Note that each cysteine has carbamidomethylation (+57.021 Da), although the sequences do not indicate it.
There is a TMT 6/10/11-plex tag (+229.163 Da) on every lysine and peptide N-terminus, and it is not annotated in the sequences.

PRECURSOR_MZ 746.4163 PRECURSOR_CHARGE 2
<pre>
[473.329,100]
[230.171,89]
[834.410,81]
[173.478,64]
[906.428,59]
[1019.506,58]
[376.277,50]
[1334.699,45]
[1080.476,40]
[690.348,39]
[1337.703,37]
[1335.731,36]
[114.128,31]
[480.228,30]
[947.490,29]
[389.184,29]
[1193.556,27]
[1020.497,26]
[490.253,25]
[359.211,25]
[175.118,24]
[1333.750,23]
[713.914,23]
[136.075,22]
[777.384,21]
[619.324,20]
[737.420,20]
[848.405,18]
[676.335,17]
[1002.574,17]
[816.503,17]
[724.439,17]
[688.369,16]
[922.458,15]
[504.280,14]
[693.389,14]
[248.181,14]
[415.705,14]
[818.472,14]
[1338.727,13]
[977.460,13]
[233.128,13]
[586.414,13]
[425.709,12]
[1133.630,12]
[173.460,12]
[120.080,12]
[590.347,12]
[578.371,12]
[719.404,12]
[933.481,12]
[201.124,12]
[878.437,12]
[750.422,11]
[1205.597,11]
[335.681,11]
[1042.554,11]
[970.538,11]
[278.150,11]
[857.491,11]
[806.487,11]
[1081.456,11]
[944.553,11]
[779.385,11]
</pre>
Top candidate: EMWTEIPK - near certain
Mods: only the fixed ones; Precursor error: -1.9 ppm; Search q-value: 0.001; Protein: Small nuclear ribonucleoprotein Sm D2 (CHLRE_10g453450v5, A8I074); Residues: 68-75; Species: Chlamydomonas reinhardtii; Measured neutral mass: 1490.818 Da; Residues the ladder does not order: none
Fragment assignments:
<pre>
[473.329,100] (y2)
[230.171,89] (tag ion)
[834.410,81] (unknown)
[173.478,64] (unknown)
[906.428,59] (b5)
[1019.506,58] (b6)
[376.277,50] (y1)
[1334.699,45] (unknown)
[1080.476,40] (unknown)
[690.348,39] (unknown)
[1337.703,37] (unknown)
[1335.731,36] (unknown)
[114.128,31] (unknown)
[480.228,30] (unknown)
[947.490,29] (unknown)
[389.184,29] (unknown)
[1193.556,27] (unknown)
[1020.497,26] (unknown)
[490.253,25] (b2)
[359.211,25] (b1)
[175.118,24] (unknown)
[1333.750,23] (unknown)
[713.914,23] (unknown)
[136.075,22] (unknown)
[777.384,21] (b4)
[619.324,20] (unknown)
[737.420,20] (p-H2O++)
[848.405,18] (unknown)
[676.335,17] (b3)
[1002.574,17] (y6)
[816.503,17] (y5)
[724.439,17] (unknown)
[688.369,16] (unknown)
[922.458,15] (unknown)
[504.280,14] (unknown)
[693.389,14] (unknown)
[248.181,14] (unknown)
[415.705,14] (unknown)
[818.472,14] (unknown)
[1338.727,13] (unknown)
[977.460,13] (unknown)
[233.128,13] (unknown)
[586.414,13] (y3)
[425.709,12] (unknown)
[1133.630,12] (y7)
[173.460,12] (unknown)
[120.080,12] (unknown)
[590.347,12] (unknown)
[578.371,12] (unknown)
[719.404,12] (unknown)
[933.481,12] (unknown)
[201.124,12] (unknown)
[878.437,12] (unknown)
[750.422,11] (unknown)
[1205.597,11] (unknown)
[335.681,11] (unknown)
[1042.554,11] (unknown)
[970.538,11] (unknown)
[278.150,11] (unknown)
[857.491,11] (unknown)
[806.487,11] (unknown)
[1081.456,11] (unknown)
[944.553,11] (unknown)
[779.385,11] (unknown)
</pre>

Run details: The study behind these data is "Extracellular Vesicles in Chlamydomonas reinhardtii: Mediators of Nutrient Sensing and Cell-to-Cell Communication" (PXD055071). Biological source: Chlamydomonas reinhardtii. Sample conditions: material: extracellular vesicles from culture medium. The peptides come from proteins digested with trypsin. The fragmentation method was HCD, and the measurements were made on Orbitrap Fusion.